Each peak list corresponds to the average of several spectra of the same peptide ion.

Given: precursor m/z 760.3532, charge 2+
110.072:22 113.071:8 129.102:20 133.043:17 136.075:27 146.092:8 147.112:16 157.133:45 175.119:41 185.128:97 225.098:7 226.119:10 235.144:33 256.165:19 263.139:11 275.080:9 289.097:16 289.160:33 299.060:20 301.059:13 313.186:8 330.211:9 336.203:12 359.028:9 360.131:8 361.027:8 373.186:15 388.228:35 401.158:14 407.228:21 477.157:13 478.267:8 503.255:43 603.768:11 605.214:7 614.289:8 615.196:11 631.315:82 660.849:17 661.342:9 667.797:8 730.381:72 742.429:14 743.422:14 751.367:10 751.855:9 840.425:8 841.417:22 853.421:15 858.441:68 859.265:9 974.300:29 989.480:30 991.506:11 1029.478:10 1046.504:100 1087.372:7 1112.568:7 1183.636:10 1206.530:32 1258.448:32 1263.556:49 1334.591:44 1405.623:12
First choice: IAAGC[Carbamidomethyl]GMQ[Deamidated]VQDVNR
Chance of being right: 0.99
Not ruled out: nothing close
Chemical formula: C60H102N20O22S2 | Calculated mass: 1518.6919 Da | From protein: Signal recognition particle protein (ffh, P0AGD7)
Ion assignments:
ion	m/z
y1	175.119
y2	289.160
y3	388.228
y4	503.255
y5	631.315
y6	730.381
b2	185.128
b3	256.165
b4	313.186
y5-NH3	614.289
y7-H2O	841.417
y9-H2O	1029.478
a2	157.133
int GC[Carbamidomethyl]G	275.080
int AGC[Carbamidomethyl]	289.097
int AAGC[Carbamidomethyl]	360.131
C(cam) immonium	133.043

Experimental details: Sampled organism(s): Escherichia coli. Ions fragmented via HCD.